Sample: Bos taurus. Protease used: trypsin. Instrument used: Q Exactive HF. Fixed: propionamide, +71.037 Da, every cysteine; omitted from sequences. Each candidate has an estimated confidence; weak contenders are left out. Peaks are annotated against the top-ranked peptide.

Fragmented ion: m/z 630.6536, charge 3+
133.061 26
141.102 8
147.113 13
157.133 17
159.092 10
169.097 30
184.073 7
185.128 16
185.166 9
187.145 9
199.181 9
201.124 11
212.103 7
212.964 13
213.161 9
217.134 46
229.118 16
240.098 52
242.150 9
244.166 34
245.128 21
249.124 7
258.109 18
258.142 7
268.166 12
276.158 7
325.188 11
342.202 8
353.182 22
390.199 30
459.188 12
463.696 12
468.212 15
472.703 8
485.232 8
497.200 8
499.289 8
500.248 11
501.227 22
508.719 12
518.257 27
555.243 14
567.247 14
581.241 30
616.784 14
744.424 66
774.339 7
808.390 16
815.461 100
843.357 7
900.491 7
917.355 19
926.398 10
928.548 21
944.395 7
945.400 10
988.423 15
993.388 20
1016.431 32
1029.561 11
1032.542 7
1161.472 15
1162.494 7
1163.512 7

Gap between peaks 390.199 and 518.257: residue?
The interval measures 128.058 and matches glutamine (Q), residue mass 128.059.

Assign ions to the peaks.
y1	147.113
int. IA-CO	157.133
int. IA	185.128
int. LD-CO	201.124
int. LD	229.118
b2-H2O	240.098
int. QL	242.150
b2	258.109
y2-H2O	258.142
y2	276.158
b3-H2O	353.182
y3	390.199
b4-H2O	468.212
y4-H2O	500.248
y4-NH3	501.227
y4	518.257
b5-H2O	555.243
y6	744.424
y7	815.461
b8-H2O	843.357
y8	928.548
b9-H2O	944.395

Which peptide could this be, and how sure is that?
EQLDSSNSTIAILQNEK - secure

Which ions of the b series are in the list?
b2.

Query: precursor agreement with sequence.
The theoretical value, m/z 630.6532, yields a relative error of +0.6 ppm.

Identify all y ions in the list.
y1, y2, y3, y4, y6, y7 and y8.

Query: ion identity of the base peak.
The ion observed at m/z 815.461 is y7. It represents the last 7 residues (AILQNEK), charge 1+.